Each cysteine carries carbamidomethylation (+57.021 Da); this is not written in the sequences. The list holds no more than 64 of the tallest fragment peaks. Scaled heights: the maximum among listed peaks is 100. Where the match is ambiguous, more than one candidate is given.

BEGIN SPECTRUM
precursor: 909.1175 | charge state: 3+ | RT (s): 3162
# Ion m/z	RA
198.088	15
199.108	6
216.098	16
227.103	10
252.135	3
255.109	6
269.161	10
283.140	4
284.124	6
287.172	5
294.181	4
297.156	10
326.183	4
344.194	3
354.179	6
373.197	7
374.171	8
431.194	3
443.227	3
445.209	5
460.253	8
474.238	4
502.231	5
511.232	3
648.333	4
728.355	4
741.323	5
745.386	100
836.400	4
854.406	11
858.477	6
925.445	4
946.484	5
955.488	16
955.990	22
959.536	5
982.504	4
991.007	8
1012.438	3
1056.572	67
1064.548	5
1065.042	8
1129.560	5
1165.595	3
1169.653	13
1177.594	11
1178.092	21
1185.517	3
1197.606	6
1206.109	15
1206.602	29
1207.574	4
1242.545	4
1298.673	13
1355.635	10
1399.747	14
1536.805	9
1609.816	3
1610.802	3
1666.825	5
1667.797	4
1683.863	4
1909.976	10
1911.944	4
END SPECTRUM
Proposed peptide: GASVGPEFAPEFHTELPTIPSTPSTR [confident, 99%]
Mods: none
Molecular formula: C122H185N31O40
Monoisotopic mass: 2724.3395 Da
Error: -3.2 ppm
Intensity explained: 77%
Bonds covered: 14 of 25
Neutral mass: 2724.331 Da
Stretches of unproven order: G1-S3, P6-E7, F8-A9, P10-E11, T14-E15, P17-T18, S21-T22, P23-R26
Fragment assignments: 198.088 b3-H2O, 199.108 int. PT, 216.098 b3, 227.103 int. PE, 284.124 int. GPE, 297.156 b4-H2O, 354.179 b5-H2O, 373.197 y7 2+, 374.171 int. PEF, 431.194 int. GPEF, 443.227 y4-NH3, 445.209 int. PEFA, 460.253 y4, 511.232 int. PEFH, 648.333 y6, 728.355 y7-NH3, 741.323 int. PEFHTE, 745.386 y7, 858.477 y8, 925.445 b18-H2O 2+, 946.484 y17-H2O 2+, 955.488 y17 2+, 955.990 y17 2+ 13C, 982.504 y18-NH3 2+, 1056.572 y10, 1064.548 y19 2+, 1065.042 y19 2+ 13C, 1169.653 y11, 1177.594 y21 2+, 1178.092 y21 2+ 13C, 1206.109 y22 2+, 1206.602 y22 2+ 13C, 1399.747 y13, 1536.805 y14, 1683.863 y15, 1909.976 y17

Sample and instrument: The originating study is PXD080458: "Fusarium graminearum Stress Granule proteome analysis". Species of origin: Fusarium graminearum. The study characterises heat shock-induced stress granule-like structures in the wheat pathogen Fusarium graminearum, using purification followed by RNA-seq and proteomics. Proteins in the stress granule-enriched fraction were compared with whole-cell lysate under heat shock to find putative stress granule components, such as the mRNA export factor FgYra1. Recorded for this sample: extract: stress granule-enriched fraction. Protease used: trypsin. The peptides were measured on Q Exactive.